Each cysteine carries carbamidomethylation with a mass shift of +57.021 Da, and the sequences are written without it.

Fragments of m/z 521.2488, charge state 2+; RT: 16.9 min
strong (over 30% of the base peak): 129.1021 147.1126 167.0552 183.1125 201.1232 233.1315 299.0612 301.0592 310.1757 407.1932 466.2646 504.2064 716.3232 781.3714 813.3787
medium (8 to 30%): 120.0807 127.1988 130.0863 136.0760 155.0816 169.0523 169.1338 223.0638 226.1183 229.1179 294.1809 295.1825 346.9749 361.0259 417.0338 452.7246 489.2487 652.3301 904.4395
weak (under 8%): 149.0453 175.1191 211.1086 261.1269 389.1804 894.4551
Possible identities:
1. EVPGAYDYK	very high
PTMs: none
Theoretical neutral mass: 1040.4815 Da
Mass error: +1.5 ppm
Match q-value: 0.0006
Protein's organism: Stylophora pistillata
What each peak is: 147.1126 -> y1 +K, 310.1757 -> y2 +Y, 716.3232 -> y6, 813.3787 -> y7 +P, 407.1932 -> y7++, 229.1179 -> b2 +EV, 129.1021 -> y1-H2O, 130.0863 -> y1-NH3, 211.1086 -> b2-H2O, 201.1232 -> a2, 226.1183 -> PGA internal, 389.1804 -> PGAY internal, 504.2064 -> PGAYD internal, 136.0760 -> immonium Y

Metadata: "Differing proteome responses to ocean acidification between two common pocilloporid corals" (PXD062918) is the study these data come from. Sample: Stylophora pistillata. The sample: material: whole body tissue; treatment: seawater pCO2 ~480 ppm (control); time: 62 days; medium: seawater at 28 C; method: Q Exactive HF, label-free. The proteins underwent trypsin digestion. Fragment ions were generated by HCD.